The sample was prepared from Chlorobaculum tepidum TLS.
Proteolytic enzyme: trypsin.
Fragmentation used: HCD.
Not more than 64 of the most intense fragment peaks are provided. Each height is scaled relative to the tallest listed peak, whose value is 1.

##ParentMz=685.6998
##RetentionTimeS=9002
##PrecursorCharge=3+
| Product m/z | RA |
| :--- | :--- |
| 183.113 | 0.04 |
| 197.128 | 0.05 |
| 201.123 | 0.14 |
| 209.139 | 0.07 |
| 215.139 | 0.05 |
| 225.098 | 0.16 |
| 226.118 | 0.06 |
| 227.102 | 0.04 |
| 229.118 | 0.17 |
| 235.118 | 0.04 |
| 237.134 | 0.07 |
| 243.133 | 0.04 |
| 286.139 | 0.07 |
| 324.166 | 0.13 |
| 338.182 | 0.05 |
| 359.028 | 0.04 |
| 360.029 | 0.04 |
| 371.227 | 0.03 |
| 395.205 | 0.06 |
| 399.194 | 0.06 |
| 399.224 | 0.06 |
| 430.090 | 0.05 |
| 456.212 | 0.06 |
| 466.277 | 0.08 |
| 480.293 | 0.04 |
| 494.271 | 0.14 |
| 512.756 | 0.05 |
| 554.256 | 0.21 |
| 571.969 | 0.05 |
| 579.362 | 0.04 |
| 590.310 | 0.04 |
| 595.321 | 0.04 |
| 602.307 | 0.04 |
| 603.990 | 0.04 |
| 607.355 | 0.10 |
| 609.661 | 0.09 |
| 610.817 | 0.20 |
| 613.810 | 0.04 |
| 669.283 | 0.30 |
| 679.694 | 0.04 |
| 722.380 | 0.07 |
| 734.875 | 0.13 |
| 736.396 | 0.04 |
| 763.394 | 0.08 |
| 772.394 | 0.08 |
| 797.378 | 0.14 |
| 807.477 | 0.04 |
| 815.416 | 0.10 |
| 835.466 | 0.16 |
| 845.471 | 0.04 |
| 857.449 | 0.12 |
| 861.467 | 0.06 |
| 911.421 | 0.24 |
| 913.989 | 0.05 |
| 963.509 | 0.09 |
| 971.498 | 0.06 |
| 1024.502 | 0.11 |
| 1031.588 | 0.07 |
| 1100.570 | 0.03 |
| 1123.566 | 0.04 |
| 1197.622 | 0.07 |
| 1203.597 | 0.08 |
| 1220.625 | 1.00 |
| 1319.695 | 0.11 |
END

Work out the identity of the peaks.
554.256 y4; 669.283 y5; 797.378 y6; 399.194 y6^2+; 911.421 y7; 456.212 y7^2+; 1024.502 y8; 512.756 y8^2+; 1123.566 y9; 1220.625 y10; 610.817 y10^2+; 1319.695 y11; 772.394 y13^2+; 857.449 y15^2+; 571.969 y15^3+; 913.989 y16^2+; 609.661 y16^3+; 971.498 y17^2+; 229.118 b2; 399.224 b4; 736.396 b7; 835.466 b8; 1031.588 b10; 1203.597 y10-17; 602.307 y10-17^2+; 763.394 y13-18^2+; 201.123 a2; 371.227 a4; 807.477 a8; 679.694 precursor-18^3+; 197.128 int. VP; 209.139 int. HV-28; 225.098 int. SH; 237.134 int. HV; 286.139 int. DLG; 324.166 int. SHV; 338.182 int. LSH; 395.205 int. GLSH

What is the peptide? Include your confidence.
LDLGLSHVPVLNKDYTDR
Estimated confidence: near certain, 99%
Not ruled out: none